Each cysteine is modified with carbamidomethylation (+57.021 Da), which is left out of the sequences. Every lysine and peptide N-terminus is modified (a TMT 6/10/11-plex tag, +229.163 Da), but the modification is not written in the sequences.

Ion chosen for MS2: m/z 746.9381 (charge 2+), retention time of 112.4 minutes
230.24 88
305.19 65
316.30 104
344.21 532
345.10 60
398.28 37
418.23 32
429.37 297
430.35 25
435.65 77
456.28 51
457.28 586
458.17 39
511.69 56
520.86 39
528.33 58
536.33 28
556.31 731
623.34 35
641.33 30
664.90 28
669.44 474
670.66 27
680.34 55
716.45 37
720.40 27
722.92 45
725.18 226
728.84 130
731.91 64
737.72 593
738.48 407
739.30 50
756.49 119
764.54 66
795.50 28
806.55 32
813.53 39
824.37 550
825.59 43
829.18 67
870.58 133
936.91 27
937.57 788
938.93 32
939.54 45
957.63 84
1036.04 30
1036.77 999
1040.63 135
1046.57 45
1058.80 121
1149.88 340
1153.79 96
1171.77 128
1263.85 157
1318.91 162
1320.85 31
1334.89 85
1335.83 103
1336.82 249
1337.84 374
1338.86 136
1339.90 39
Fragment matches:
* 536.33 = y(4)
* 623.34 = y(5)
* 680.34 = y(6)
* 824.37 = y(8)
* 937.57 = y(9)
* 1036.77 = y(10)
* 1149.88 = y(11)
* 344.21 = b(1)
* 457.28 = b(2)
* 556.31 = b(3)
* 669.44 = b(4)
* 756.49 = b(5)
* 813.53 = b(6)
* 870.58 = b(7)
* 957.63 = b(8)
* 1058.80 = b(9)
* 1171.77 = b(10)
* 1318.91 = b(11)
* 305.19 = y(2)-NH3
* 418.23 = y(3)-NH3
* 720.40 = y(7)-NH3
* 806.55 = y(8)-H2O
* 795.50 = b(6)-H2O
* 939.54 = b(8)-H2O
* 1040.63 = b(9)-H2O
* 1153.79 = b(10)-H2O
* 316.30 = a(1)
* 429.37 = a(2)
* 528.33 = a(3)
* 458.17 = b(2) M+1
Rank 1: NIVLSGGSTLFR - firm
Chemical formula: C64[13C]4H114N17[15N]O19
Share of listed intensity explained: 66%
Species: Paratrimastix pyriformis
Neutral mass: 1491.862 Da
Order not shown by the fragments: none

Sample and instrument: The biological material was derived from Paratrimastix pyriformis. Experimental condition: material: cells; tmt channels: differential centrifugation subcellular fractions (LOPIT). enzyme=trypsin. Spectra were recorded on Orbitrap Fusion using CID fragmentation. MS2 resolution: low (0.5 m/z tolerance).